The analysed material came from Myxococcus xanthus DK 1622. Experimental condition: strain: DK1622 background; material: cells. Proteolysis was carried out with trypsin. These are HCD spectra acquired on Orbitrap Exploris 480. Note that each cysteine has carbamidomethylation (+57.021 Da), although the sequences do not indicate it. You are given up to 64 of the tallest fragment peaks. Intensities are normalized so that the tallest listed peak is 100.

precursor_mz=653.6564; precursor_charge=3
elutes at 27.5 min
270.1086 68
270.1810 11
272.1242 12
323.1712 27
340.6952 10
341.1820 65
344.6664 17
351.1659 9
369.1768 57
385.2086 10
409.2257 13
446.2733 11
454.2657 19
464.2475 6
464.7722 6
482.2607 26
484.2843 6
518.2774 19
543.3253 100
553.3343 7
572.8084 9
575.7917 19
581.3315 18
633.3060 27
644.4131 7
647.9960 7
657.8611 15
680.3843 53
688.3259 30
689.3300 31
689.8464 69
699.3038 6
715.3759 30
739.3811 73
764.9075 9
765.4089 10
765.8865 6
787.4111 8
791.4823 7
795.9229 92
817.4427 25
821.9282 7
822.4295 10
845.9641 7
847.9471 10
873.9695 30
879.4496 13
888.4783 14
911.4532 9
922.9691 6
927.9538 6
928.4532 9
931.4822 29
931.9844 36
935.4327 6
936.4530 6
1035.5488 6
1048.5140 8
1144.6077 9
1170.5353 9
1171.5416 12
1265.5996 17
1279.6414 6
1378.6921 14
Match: NSDNVDGITDHFVVITGR 90%
Molecular formula: C83H131N25O30
Theoretical neutral mass: 1957.9494 Da
Bonds covered: 11 of 17
Taxon: Myxococcus xanthus
Measured neutral mass: 1957.947 Da
Peak labels: y13^2 715.3759, y12^2 657.8611, y16^2 879.4496, y4 446.2733, y14^2 iso1 765.4089, y15^2 iso1 822.4295, y10 1144.6077, y14^2 764.9075, y10^2 572.8084, y15^2 821.9282, y7 791.4823, y6 644.4131, y8^2 464.7722, b13-17^2 699.3038, y17^2 922.9691